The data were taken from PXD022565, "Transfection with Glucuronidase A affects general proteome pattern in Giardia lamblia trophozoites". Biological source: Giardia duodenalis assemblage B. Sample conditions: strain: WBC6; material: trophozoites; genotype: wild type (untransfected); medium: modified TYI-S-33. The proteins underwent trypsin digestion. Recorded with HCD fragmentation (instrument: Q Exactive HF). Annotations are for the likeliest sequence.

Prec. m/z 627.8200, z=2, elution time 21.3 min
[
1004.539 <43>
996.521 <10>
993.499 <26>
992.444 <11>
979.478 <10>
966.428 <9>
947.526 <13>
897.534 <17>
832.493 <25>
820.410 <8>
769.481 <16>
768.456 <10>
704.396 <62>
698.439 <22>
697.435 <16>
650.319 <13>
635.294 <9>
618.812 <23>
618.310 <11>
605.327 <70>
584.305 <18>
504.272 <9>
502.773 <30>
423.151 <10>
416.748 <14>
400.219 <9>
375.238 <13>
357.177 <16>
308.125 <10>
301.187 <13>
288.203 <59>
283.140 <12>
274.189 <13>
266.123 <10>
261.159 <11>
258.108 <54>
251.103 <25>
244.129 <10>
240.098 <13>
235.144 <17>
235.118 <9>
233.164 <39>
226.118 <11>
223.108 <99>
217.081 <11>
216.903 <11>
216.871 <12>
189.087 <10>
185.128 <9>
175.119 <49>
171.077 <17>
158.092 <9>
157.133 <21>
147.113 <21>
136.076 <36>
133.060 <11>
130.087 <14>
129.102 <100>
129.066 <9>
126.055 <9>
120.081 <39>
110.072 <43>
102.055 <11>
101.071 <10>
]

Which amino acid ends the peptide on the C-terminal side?
Arginine (R)

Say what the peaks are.
| m/z | ion |
|---|---|
| 102.055 | imm E |
| 136.076 | imm Y |
| 158.092 | y1-NH3 |
| 175.119 | y1 |
| 223.108 | a2 |
| 244.129 | internal DK |
| 251.103 | b2 |
| 308.125 | b3 |
| 375.238 | y3 |
| 400.219 | internal GDKV |
| 416.748 | y7^2+ |
| 423.151 | b4 |
| 502.773 | y9^2+ |
| 504.272 | y4 |
| 584.305 | y10^2+ |
| 605.327 | y5 |
| 618.812 | precursor-H2O^2+ |
| 650.319 | b6 |
| 704.396 | y6 |
| 832.493 | y7 |
| 947.526 | y8 |
| 993.499 | b9 |
| 1004.539 | y9 |

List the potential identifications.
1. SYGDKVTELSR [almost certain, 99%]

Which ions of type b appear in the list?
b2, b3, b4, b6 and b9.

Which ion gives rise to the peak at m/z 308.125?
mz=308.125; ion=b3; description=the first 3 residues (SYG), charge 1+